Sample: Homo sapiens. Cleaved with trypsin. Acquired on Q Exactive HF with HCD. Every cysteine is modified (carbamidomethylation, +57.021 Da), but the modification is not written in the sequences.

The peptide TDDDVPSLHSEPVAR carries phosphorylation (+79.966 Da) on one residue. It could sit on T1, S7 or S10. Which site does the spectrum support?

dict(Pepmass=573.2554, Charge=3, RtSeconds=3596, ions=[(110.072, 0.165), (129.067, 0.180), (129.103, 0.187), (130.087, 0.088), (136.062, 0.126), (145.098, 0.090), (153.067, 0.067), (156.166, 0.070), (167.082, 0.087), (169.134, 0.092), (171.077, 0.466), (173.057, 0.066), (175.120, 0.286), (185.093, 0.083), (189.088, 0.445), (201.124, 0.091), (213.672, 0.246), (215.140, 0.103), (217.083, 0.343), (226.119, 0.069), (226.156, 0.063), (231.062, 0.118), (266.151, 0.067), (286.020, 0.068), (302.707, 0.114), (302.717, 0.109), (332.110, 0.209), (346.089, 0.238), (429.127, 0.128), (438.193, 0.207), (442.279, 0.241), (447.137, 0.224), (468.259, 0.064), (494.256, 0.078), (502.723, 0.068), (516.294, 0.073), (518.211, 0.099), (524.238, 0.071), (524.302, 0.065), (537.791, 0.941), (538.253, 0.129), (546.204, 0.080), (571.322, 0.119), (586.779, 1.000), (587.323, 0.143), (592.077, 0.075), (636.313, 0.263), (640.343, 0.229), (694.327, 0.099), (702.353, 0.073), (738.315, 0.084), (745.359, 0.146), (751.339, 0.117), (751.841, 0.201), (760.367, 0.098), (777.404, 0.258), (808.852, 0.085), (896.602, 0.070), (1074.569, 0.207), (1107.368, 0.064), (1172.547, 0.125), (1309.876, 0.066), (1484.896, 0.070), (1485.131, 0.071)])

TDDDVPSLHS[Phospho]EPVAR, modified at S10. Agreement with y7++ at 438.193 and y6+ at 738.315 is found for S10 but not for S7. The fragment evidence, b2+ at 217.083, y10++ at 586.779 and y11++ at 636.313, agrees with S10 but not with T1.

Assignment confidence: very strong
Assigned peaks: H immonium = 110.072 | internal PS-H2O = 167.082 | y1+ = 175.120 | internal PS = 185.093 | a2+ = 189.088 | internal SL = 201.124 | b2+ = 217.083 | internal DD = 231.062 | b3+ = 332.110 | internal DDD = 346.089 | b4-H2O+ = 429.127 | y7++ = 438.193 | y4+ = 442.279 | b4+ = 447.137 | a5+ = 518.211 | y10-H3PO4++ = 537.791 | y9++ = 538.253 | b5+ = 546.204 | y5+ = 571.322 | y10++ = 586.779 | y11-H3PO4++ = 587.323 | y11++ = 636.313 | y6-H3PO4+ = 640.343 | y13-H3PO4++ = 702.353 | y6+ = 738.315 | y13++ = 751.339 | y13++ isotope = 751.841 | y7-H3PO4+ = 777.404 | y14++ = 808.852 | y10-H3PO4+ = 1074.569 | y10+ = 1172.547